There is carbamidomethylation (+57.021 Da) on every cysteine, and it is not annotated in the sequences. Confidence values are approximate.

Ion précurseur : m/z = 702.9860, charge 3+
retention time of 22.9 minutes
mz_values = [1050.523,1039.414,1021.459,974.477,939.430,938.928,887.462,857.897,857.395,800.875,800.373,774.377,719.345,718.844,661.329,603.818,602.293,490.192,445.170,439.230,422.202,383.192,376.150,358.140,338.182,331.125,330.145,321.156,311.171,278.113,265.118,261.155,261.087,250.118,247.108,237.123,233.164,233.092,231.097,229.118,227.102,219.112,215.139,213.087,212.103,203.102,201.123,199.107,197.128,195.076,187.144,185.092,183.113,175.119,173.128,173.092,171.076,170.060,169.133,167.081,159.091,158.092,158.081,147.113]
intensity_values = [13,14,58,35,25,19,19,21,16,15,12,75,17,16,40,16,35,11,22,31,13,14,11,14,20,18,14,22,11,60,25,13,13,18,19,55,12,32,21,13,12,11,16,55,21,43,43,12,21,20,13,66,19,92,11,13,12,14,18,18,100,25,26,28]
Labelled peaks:
mz,ion
175.119,y1
338.182,y2
439.230,y3
602.293,y4
774.377,y6
887.462,y7
1050.523,y8
603.818,y9++
661.329,y10++
718.844,y11++
800.373,y12++
857.395,y13++
938.928,y14++
231.097,b2
158.092,y1-NH3
321.156,y2-NH3
422.202,y3-NH3
213.087,b2-H2O
376.150,b3-H2O
490.192,b4-H2O
1039.414,b8-H2O
203.102,a2
719.345,y11++ M+1
800.875,y12++ M+1
857.897,y13++ M+1
939.430,y14++ M+1
Peptide: ETYNYDDRYLATYTYR
Posterior probability: 99%
Error: +1.5 ppm; Intensity explained: 43%; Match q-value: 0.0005; Residues whose order the peaks leave open: E1-T2, A11-T12

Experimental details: Digestion protease: trypsin. Precursors were fragmented using HCD; instrument: Q Exactive.